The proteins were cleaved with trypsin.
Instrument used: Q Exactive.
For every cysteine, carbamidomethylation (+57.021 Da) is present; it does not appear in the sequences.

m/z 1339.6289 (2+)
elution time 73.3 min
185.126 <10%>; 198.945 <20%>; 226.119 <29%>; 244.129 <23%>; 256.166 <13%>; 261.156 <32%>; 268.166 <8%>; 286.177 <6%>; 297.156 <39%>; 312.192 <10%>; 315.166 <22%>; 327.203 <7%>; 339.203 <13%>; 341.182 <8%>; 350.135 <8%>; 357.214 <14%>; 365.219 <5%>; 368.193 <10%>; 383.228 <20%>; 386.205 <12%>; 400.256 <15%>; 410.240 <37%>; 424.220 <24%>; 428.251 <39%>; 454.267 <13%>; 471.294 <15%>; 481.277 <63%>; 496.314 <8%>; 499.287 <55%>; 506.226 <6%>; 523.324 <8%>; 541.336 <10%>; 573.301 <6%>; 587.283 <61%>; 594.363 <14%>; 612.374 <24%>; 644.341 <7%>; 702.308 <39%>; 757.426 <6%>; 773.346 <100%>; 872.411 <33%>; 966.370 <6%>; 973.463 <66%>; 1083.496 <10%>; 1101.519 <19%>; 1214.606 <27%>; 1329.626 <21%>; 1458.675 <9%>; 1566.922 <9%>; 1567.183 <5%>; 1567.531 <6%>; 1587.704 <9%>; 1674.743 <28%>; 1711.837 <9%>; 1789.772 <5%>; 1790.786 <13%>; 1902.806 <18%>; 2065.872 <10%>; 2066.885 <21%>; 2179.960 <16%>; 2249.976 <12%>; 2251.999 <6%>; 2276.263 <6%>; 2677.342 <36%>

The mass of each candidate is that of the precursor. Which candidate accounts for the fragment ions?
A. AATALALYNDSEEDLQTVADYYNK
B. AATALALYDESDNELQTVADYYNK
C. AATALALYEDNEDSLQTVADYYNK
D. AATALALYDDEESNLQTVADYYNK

A

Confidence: confident, 99%
Interpreted peaks:
m/z 185.126: int. AL
m/z 226.119: b3-H2O
m/z 244.129: b3
m/z 256.166: int. ALA
m/z 261.156: y2
m/z 268.166: int. TAL-H2O
m/z 286.177: int. TAL
m/z 297.156: b4-H2O
m/z 315.166: b4
m/z 350.135: int. ADY
m/z 357.214: int. ATAL
m/z 400.256: a5
m/z 410.240: b5-H2O
m/z 424.220: y3
m/z 428.251: b5
m/z 471.294: a6
m/z 481.277: b6-H2O
m/z 499.287: b6
m/z 506.226: int. LYND
m/z 587.283: y4
m/z 594.363: b7-H2O
m/z 612.374: b7
m/z 702.308: y5
m/z 757.426: b8-H2O
m/z 773.346: y6
m/z 872.411: y7
m/z 973.463: y8
m/z 1101.519: y9
m/z 1214.606: y10
m/z 1329.626: y11
m/z 1458.675: y12
m/z 1587.704: y13
m/z 1674.743: y14
m/z 1789.772: y15
m/z 2066.885: y17
m/z 2179.960: y18